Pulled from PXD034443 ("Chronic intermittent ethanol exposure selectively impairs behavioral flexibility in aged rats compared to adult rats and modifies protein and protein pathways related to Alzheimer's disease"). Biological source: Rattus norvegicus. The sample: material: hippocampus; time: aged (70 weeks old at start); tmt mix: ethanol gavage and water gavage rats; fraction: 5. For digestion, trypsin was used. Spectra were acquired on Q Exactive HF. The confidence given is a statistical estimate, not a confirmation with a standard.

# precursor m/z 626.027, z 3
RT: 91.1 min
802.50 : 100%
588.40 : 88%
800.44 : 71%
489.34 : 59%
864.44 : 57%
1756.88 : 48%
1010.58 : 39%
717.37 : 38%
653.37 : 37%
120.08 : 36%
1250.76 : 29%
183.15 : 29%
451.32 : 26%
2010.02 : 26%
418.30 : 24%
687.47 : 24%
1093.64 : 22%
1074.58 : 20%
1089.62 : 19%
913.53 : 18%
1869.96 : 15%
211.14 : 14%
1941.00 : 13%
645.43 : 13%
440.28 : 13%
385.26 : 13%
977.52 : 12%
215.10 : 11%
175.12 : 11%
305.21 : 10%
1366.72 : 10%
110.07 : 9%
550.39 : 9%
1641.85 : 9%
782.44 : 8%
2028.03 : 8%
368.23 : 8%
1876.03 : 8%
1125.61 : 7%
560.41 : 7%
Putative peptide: [TMTpro]-LAVVDPLFGM[Oxidation]QPIR 0.99
Modifications: a TMTpro tag on the N-terminus and oxidation on M10 | Chemical formula: C80[13C]7H143N19[15N]2O22S | Bond coverage: 10 of 13 | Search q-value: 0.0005 | Protein match: Asparagine synthetase [glutamine-hydrolyzing] (Asns, P49088) | Protein's organism: Rattus norvegicus | Observed mass: 1875.059 Da
Peak labels:
802.50 : 100% b5
588.40 : 88% b3
800.44 : 71% y7-CH4SO
489.34 : 59% b2
864.44 : 57% y7
1756.88 : 48% ?
1010.58 : 39% y9-CH4SO
717.37 : 38% y6
653.37 : 37% y6-CH4SO
120.08 : 36% F immonium
1250.76 : 29% ?
183.15 : 29% internal-PL-CO
451.32 : 26% ?
2010.02 : 26% ?
418.30 : 24% b1
687.47 : 24% b4
1093.64 : 22% ?
1074.58 : 20% y9
1089.62 : 19% ?
913.53 : 18% y8-CH4SO
1869.96 : 15% ?
211.14 : 14% internal-PL
1941.00 : 13% ?
645.43 : 13% ?
440.28 : 13% ?
385.26 : 13% y3
977.52 : 12% y8
215.10 : 11% internal-VD
175.12 : 11% y1
305.21 : 10% tag ion
1366.72 : 10% ?
110.07 : 9% ?
550.39 : 9% ?
1641.85 : 9% ?
782.44 : 8% ?
2028.03 : 8% ?
368.23 : 8% y3-NH3
1876.03 : 8% ?
1125.61 : 7% y10-CH4SO
560.41 : 7% a3